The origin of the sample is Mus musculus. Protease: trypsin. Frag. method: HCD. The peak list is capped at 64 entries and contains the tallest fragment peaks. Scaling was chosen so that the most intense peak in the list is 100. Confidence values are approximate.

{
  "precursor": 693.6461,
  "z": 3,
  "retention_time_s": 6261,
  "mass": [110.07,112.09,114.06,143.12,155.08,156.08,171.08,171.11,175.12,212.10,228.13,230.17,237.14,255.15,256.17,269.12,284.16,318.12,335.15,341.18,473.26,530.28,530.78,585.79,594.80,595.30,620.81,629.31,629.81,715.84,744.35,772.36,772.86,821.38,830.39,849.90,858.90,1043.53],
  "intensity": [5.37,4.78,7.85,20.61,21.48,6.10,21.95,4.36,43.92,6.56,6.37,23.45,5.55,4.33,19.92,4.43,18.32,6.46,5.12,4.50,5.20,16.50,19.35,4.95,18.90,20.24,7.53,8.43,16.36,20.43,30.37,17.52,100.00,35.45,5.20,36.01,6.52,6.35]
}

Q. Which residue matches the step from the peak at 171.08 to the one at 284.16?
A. Delta = 113.08; match: leucine or isoleucine (L/I) (residue mass 113.08).

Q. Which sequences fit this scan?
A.
- [Acetyl]-AGLGPGGGDS[Phospho]EGGPRPLFC[Carbamidomethyl]R, 99%

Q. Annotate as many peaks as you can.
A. y1 (175.12), b2 (171.08), y4 (595.30), a3 (256.17), y9²⁺+i (530.78), y10²⁺ (594.80), b3 (284.16), y15-H3PO4²⁺ (772.36), y9²⁺ (530.28), y11-H3PO4²⁺ (629.31), b1 (114.06), GPG internal (212.10), y2-NH3 (318.12), GLG internal (228.13), y7²⁺ (473.26), y2 (335.15), y10-H2O²⁺ (585.79), immonium R-NH3 (112.09), b4 (341.18), GPGG internal (269.12)

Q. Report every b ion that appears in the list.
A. b1, b2, b3 and b4.

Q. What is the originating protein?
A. Protein kinase C gamma type (Prkcg, P63318), residues 2 to 21; it is shared, with other genes numbering 1.